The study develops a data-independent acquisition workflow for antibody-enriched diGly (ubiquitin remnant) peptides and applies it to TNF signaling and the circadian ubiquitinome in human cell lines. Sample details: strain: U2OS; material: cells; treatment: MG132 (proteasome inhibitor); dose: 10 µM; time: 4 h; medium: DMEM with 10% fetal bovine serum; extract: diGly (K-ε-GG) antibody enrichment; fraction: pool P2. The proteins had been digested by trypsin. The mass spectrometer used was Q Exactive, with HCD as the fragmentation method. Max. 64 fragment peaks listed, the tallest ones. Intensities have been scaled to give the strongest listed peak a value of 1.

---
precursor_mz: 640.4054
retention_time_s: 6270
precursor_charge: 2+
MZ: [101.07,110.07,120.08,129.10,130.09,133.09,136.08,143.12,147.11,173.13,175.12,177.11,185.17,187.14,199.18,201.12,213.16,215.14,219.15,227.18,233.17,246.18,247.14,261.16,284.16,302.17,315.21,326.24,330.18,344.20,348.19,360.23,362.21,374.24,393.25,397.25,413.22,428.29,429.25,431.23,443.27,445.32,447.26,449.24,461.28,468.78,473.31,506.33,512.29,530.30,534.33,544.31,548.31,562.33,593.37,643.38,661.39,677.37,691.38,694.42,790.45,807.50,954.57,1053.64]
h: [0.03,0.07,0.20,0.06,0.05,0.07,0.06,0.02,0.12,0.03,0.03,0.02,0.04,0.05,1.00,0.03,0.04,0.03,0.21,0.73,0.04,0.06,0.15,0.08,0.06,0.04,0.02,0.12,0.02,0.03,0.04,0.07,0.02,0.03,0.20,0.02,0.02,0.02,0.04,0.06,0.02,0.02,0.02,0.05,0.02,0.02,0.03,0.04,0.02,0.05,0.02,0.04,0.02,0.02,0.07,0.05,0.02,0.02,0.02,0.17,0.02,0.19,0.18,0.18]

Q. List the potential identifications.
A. LIVFLTSIFVK - 0.99

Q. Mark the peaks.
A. immonium F = 120.08, y1-H2O = 129.10, y1-NH3 = 130.09, y1 = 147.11, int. SI-CO = 173.13, int. IV-CO = 185.17, int. LT-CO = 187.14, a2 = 199.18, int. SI = 201.12, int. IV = 213.16, int. LT = 215.14, int. VF-CO = 219.15, b2 = 227.18, int. FL-CO = 233.17, y2 = 246.18, int. VF = 247.14, int. FL = 261.16, int. LTS-H2O = 284.16, int. LTS = 302.17, b3 = 326.24, int. SIF-H2O = 330.18, int. FLT-H2O = 344.20, int. SIF = 348.19, int. IVF = 360.23, int. FLT = 362.21, y3 = 393.25, a4 = 445.32, int. SIFV = 447.26, int. FLTS = 449.24, int. VFLT = 461.28, y8-H2O²⁺ = 468.78, b4 = 473.31, y4 = 506.33, y5 = 593.37, y6 = 694.42, y7 = 807.50, y8 = 954.57, y9 = 1053.64

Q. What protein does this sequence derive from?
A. DNA replication ATP-dependent helicase/nuclease DNA2 (DNA2, P51530), residues 919 to 929.

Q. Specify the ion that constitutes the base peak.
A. The ion a2 accounts for m/z 199.18: the first 2 residues (LI), charge 1+, minus CO.

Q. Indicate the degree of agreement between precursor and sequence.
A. Calculated m/z: 640.4048; error: +0.9 ppm.